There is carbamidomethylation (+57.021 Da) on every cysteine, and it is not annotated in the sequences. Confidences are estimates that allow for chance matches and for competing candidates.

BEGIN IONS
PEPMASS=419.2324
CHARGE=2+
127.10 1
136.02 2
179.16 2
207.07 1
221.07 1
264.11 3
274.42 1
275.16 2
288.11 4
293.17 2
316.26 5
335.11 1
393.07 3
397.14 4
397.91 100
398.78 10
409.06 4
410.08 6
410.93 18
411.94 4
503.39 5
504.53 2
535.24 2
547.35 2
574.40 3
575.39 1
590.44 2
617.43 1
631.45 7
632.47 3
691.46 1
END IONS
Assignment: (+43.01)-YGASLRK
Conf.: 85%
Close rivals: anything else (15%)
Modifications: carbamylation on the N-terminus
Formula: C36H60N12O11
Precursor mass error: -0.2 ppm
Bonds covered: 4 of 6
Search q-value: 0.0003
Neutral mass: 836.450 Da
Stretches of unproven order: S4-L5, R6-K7
Peak identities:
y6 631.45
y4 503.39
y6^2 316.26
y5 574.40
y6 iso1 632.47
b2 264.11
imm. Y 136.02
a1 179.16
b5 535.24
y4 iso1 504.53
y5 iso1 575.39

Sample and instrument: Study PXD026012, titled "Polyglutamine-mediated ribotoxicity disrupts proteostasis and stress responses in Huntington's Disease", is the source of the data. Species listed for the study: Homo sapiens and Mus musculus. Digestion: trypsin. MS2 resolution: low (0.5 m/z tolerance).